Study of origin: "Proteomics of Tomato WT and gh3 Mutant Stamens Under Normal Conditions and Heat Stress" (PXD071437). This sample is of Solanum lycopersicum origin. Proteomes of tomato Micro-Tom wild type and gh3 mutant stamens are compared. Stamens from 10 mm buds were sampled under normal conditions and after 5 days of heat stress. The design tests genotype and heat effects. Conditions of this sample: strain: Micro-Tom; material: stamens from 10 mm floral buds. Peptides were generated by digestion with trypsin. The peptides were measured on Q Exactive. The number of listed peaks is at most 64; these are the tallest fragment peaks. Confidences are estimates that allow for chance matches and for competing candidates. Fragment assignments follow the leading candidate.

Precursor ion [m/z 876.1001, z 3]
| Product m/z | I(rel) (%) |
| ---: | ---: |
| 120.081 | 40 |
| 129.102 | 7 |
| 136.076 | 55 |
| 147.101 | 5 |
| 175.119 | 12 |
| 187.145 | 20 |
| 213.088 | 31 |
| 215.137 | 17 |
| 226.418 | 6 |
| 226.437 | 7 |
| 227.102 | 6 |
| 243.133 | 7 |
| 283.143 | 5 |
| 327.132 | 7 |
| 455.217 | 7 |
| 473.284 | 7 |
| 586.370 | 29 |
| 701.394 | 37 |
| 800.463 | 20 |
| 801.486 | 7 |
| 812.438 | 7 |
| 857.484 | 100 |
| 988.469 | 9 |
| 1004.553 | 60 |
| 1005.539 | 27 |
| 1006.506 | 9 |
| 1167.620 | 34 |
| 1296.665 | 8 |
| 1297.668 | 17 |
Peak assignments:
| m/z | ion |
|---|---|
| 175.119 | y1 |
| 473.284 | y4 |
| 586.370 | y5 |
| 701.394 | y6 |
| 800.463 | y7 |
| 857.484 | y8 |
| 1004.553 | y9 |
| 1167.620 | y10 |
| 1296.665 | y11 |
| 215.137 | b2 |
| 187.145 | a2 |
| 213.088 | PD internal |
| 243.133 | LE internal |
| 327.132 | NPD internal |
| 455.217 | PDLE internal |
| 120.081 | Imm-F |
| 136.076 | Imm-Y |
Match: TIFC(+57.02)LQQNPDLEYFGVDINAIR - 90%
Mods: carbamidomethylation on C4
Formula: C118H180N30O36S
Mass error: -4.3 ppm
Bond coverage: 10 of 21
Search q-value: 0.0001
Protein: Dual specificity protein phosphatase 4 (ptpkis1, Q93X44)
Protein positions: 117-138
Measured neutral mass: 2625.278 Da
Residues whose order the peaks leave open: T1-I2, F3-L11, N19-I21